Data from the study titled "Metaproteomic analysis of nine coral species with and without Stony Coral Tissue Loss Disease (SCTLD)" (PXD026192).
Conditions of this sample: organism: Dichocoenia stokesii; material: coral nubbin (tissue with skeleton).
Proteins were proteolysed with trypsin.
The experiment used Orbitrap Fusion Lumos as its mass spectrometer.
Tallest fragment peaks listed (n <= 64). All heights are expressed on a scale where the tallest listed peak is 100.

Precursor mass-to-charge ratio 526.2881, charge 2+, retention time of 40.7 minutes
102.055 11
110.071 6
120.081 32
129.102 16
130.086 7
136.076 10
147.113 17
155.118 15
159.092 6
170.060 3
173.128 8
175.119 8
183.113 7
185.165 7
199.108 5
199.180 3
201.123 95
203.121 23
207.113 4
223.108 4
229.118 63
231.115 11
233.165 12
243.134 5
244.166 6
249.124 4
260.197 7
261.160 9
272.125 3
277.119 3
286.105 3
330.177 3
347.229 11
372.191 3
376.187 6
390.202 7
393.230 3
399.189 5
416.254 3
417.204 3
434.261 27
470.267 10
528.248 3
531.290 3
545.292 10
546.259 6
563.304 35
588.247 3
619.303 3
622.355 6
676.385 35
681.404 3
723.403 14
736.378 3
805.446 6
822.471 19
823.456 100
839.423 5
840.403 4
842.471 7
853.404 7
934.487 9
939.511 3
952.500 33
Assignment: VEFLESSLK
Assignment confidence: 99%
Lower-ranked matches: none
Mods: none
Chemical formula: C48H78N10O16
Neutral mass: 1050.562 Da
Residues the ladder does not order: none
Ions assigned: 102.055 [imm. E] | 120.081 [imm. F] | 129.102 [y1-H2O] | 130.086 [y1-NH3] | 147.113 [y1] | 201.123 [a2] | 229.118 [b2] | 233.165 [FL-CO internal] | 243.134 [LE internal] | 249.124 [EF-CO internal] | 260.197 [y2] | 261.160 [FL internal] | 277.119 [EF internal] | 347.229 [y3] | 372.191 [EFL-H2O internal] | 376.187 [b3] | 390.202 [EFL internal] | 416.254 [y4-H2O] | 434.261 [y4] | 545.292 [y5-H2O] | 563.304 [y5] | 676.385 [y6] | 805.446 [y7-H2O] | 823.456 [y7] | 934.487 [y8-H2O] | 952.500 [y8]